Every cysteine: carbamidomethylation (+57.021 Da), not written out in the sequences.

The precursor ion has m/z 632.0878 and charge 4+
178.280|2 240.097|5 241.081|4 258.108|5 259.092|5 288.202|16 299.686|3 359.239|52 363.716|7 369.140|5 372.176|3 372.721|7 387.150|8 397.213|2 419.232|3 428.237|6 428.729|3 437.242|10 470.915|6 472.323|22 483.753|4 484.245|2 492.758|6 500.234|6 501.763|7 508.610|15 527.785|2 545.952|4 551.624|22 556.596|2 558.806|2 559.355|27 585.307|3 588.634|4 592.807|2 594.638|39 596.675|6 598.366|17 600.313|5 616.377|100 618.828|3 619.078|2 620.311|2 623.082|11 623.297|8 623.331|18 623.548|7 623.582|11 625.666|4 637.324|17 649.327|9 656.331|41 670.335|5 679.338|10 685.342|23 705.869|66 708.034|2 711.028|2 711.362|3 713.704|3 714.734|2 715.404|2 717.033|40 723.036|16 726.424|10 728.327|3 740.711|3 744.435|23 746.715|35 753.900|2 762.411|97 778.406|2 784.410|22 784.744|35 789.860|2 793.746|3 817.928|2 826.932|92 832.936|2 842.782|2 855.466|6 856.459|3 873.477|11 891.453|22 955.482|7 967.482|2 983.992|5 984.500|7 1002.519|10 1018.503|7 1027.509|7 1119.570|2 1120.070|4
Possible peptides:
* KLDPAQSASRENLLEEQGSIALR - 99%
Elemental formula: C106H181N33O38
Precursor error: -1.0 ppm
From protein: Spectrin alpha chain, non-erythrocytic 1 (Sptan1, P16546)
Position in protein: 1023-1045
Protein's organism: Mus musculus
Interpreted peaks: 240.097 EQ-H2O internal, 241.081 EE-H2O internal, 258.108 EQ internal, 259.092 EE internal, 288.202 y(2), 299.686 y(6)-H2O^2, 359.239 y(3), 363.716 y(7)-H2O^2, 369.140 EEQ-H2O internal, 372.176 LEE internal, 372.721 y(7)^2, 387.150 EEQ internal, 397.213 b(8)-H2O^2, 428.237 y(8)-H2O^2, 428.729 y(8)-NH3^2, 437.242 y(8)^2, 470.915 b(13)^3, 472.323 y(4), 492.758 y(9)-H2O^2, 500.234 LEEQ internal, 501.763 y(9)^2, 508.610 b(14)^3, 527.785 b(10)^2, 551.624 b(15)^3, 559.355 y(5), 594.638 b(16)^3, 598.366 y(6)-H2O, 616.377 y(6), 637.324 b(17)^3, 649.327 b(12)^2, 656.331 b(18)^3, 685.342 b(19)^3, 705.869 b(13)^2, 723.036 b(20)^3, 726.424 y(7)-H2O, 744.435 y(7), 746.715 b(21)^3, 753.900 b(14)-NH3^2, 762.411 b(14)^2, 784.410 b(22)^3, 784.744 b(22)^3 13C, 817.928 b(15)-H2O^2, 826.932 b(15)^2, 855.466 y(8)-H2O, 856.459 y(8)-NH3, 873.477 y(8), 891.453 b(16)^2, 955.482 b(17)^2, 983.992 b(18)^2, 984.500 y(9)-H2O, 1002.519 y(9), 1018.503 b(19)-H2O^2, 1027.509 b(19)^2, 1119.570 b(21)^2, 1120.070 b(21)^2 13C

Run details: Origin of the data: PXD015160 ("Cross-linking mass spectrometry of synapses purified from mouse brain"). The sample was sourced from Mus musculus. Recorded for this sample: material: hippocampal synaptosomes; treatment: DSSO cross-linking. Proteins were cut into peptides with trypsin. Mass spectrometer LTQ Orbitrap, fragmentation CID.